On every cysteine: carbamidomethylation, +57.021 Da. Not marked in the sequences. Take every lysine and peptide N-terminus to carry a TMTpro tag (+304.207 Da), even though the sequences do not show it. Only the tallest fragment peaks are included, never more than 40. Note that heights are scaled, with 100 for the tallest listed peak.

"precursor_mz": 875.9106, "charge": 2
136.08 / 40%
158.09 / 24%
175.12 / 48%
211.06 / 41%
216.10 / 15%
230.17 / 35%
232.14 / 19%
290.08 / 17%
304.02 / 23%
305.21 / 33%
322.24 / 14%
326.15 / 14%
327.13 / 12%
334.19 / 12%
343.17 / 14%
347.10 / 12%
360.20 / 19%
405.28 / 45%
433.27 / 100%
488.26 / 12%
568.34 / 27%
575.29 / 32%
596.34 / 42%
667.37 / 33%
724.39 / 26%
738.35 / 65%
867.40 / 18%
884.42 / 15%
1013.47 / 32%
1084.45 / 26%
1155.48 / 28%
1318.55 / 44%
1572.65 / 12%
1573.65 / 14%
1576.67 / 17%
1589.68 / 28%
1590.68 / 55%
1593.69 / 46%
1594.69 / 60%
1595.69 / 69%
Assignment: QYAGCEYSQQGR [very strong]
Mods: only the fixed ones
Molecular formula: C67[13C]7H112N20[15N]2O25S
Bond coverage: 11 of 11
Source protein: Protein YIPF5 (Yipf5, Q5XID0)
Protein positions: 38-49
Species: Rattus norvegicus
Residues the ladder does not order: none
What each peak is:
136.08 / 40% <immonium Y>
158.09 / 24% <y1-NH3>
175.12 / 48% <y1>
211.06 / 41% <n/a>
216.10 / 15% <internal-SQ>
230.17 / 35% <n/a>
232.14 / 19% <y2>
290.08 / 17% <internal-CE>
304.02 / 23% <n/a>
305.21 / 33% <cleaved tag>
322.24 / 14% <n/a>
326.15 / 14% <n/a>
327.13 / 12% <n/a>
334.19 / 12% <n/a>
343.17 / 14% <y3-NH3>
347.10 / 12% <internal-GCE>
360.20 / 19% <y3>
405.28 / 45% <a1>
433.27 / 100% <b1>
488.26 / 12% <y4>
568.34 / 27% <a2>
575.29 / 32% <y5>
596.34 / 42% <b2>
667.37 / 33% <b3>
724.39 / 26% <b4>
738.35 / 65% <y6>
867.40 / 18% <y7>
884.42 / 15% <b5>
1013.47 / 32% <b6>
1084.45 / 26% <y9>
1155.48 / 28% <y10>
1318.55 / 44% <y11>
1572.65 / 12% <n/a>
1573.65 / 14% <n/a>
1576.67 / 17% <n/a>
1589.68 / 28% <n/a>
1590.68 / 55% <n/a>
1593.69 / 46% <n/a>
1594.69 / 60% <n/a>
1595.69 / 69% <n/a>

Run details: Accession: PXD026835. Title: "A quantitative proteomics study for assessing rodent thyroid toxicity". Derived from Rattus norvegicus. For digestion, trypsin was used. The spectra come from Q Exactive HF, and fragmentation was by HCD.